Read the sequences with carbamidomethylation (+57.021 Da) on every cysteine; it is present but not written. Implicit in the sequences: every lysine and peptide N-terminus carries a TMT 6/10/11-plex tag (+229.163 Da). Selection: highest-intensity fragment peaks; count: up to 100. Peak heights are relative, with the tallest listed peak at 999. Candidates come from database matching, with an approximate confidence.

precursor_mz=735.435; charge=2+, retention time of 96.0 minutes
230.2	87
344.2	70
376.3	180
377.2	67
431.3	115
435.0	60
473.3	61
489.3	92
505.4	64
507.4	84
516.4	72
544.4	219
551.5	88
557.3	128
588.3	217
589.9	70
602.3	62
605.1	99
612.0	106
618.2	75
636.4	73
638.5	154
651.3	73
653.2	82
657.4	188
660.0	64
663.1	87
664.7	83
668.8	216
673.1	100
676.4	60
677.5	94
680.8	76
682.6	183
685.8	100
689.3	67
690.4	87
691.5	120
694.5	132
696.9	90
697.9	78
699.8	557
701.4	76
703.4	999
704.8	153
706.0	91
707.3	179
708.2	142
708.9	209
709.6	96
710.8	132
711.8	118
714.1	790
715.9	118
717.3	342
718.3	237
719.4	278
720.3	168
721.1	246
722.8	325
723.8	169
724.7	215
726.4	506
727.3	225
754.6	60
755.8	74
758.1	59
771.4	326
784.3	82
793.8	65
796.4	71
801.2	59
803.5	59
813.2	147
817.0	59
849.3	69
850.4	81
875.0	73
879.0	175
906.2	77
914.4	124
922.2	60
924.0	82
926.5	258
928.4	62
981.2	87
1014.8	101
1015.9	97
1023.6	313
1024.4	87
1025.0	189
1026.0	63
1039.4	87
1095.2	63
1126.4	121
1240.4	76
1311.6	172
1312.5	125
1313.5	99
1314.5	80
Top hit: NSILNPINSIR - high
Modified residues: only the fixed ones
Cleavages seen: 7 of 10
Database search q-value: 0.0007
Organism: Homo sapiens
Precursor neutral mass: 1468.855 Da
Order not shown by the fragments: N8-R11
Ions assigned: [(489.3, "y4"), (602.3, "y5"), (699.8, "y6"), (926.5, "y8"), (1039.4, "y9"), (344.2, "b1"), (431.3, "b2"), (544.4, "b3"), (657.4, "b4"), (771.4, "b5"), (796.4, "y7-NH3"), (850.4, "b6-H2O"), (516.4, "a3"), (726.4, "precursor-H2O²⁺")]

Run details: Sample source (organism): Homo sapiens. Recorded for this sample: run type: fraction series; material: hiPSC-derived pancreatic endocrine cells and adult pancreatic islets (mixed in TMT pool); extract: basic pH reversed-phase peptide fraction. The proteins were cleaved with trypsin. Fragmentation: CID; instrument: Orbitrap Fusion. Fragment m/z values are accurate only to about 0.5.